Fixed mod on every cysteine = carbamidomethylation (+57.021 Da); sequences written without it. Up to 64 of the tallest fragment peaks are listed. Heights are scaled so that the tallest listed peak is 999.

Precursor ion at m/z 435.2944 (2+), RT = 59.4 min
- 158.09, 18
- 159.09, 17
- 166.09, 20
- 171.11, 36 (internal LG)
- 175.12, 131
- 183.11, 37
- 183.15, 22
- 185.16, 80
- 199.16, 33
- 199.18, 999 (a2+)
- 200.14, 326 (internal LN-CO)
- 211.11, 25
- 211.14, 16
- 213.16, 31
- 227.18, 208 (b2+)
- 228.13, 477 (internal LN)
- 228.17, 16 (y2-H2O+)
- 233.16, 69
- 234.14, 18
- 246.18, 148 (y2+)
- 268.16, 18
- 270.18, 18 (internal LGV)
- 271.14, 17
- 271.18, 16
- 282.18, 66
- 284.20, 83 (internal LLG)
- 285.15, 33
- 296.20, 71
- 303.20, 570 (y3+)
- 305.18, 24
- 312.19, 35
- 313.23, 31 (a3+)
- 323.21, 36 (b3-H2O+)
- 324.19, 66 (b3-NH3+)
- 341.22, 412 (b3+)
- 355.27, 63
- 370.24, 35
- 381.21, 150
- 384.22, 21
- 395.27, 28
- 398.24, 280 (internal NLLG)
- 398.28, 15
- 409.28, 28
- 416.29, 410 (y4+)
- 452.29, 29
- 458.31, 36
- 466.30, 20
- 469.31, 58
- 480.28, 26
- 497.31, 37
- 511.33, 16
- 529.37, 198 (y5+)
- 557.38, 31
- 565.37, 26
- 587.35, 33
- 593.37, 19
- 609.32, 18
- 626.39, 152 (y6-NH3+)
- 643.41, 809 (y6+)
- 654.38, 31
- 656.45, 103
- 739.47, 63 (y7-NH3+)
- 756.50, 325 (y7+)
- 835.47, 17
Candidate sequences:
1) LLNLLGVK	firm, 99%
Modified residues: none
Calculated mass: 868.5746 Da
Error: -0.4 ppm
Matched intensity: 78%
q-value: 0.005
Residues whose order the peaks leave open: V7-K8

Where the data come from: The sample: organism: marine metagenome; setting: surface seawater, about 6 m depth, South Pacific Ocean. Peptides were produced with trypsin as the protease. Setup: Q Exactive HF, HCD.